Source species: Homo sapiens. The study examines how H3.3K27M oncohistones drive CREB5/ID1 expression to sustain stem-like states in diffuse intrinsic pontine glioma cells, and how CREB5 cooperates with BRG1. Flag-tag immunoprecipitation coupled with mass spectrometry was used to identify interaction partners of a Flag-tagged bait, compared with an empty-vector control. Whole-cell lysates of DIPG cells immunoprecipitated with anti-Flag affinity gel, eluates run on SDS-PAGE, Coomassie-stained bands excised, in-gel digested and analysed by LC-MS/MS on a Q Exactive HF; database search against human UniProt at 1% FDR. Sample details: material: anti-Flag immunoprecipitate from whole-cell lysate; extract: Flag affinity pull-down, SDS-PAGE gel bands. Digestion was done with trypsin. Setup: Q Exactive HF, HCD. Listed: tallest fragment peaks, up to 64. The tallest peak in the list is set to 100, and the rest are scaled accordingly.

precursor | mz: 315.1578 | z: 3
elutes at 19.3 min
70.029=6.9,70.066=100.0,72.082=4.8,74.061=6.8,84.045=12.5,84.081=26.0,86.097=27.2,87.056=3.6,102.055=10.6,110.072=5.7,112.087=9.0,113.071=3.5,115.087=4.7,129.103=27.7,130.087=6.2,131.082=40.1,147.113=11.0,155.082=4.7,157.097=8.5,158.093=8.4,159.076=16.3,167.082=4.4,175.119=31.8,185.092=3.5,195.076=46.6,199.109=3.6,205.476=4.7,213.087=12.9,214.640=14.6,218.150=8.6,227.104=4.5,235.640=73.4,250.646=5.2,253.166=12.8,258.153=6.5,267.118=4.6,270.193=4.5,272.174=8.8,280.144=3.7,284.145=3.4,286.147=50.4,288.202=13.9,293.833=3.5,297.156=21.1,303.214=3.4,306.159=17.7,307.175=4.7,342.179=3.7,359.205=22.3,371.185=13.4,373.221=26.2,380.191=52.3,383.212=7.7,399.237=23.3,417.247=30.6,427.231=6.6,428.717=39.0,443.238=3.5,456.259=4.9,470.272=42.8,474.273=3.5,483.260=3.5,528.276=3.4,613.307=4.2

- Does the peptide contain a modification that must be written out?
  No, none.

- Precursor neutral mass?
  That works out to 942.452 Da: (m/z − 1.00728) × 3.

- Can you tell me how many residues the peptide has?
  The peptide is 8 residues long.

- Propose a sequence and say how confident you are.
  SPESDRPR
ID confidence: probable

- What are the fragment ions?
  immonium P at 70.066, immonium E-18 at 84.045, immonium E at 102.055, immonium R-17 at 112.087, a2 at 157.097, y1-17 at 158.093, b2-18 at 167.082, y1 at 175.119, b2 at 185.092, y3(2+) at 214.640, y2 at 272.174, y7(3+) at 286.147, y6-18(2+) at 371.185, y6(2+) at 380.191, y7(2+) at 428.717, y5-17 at 613.307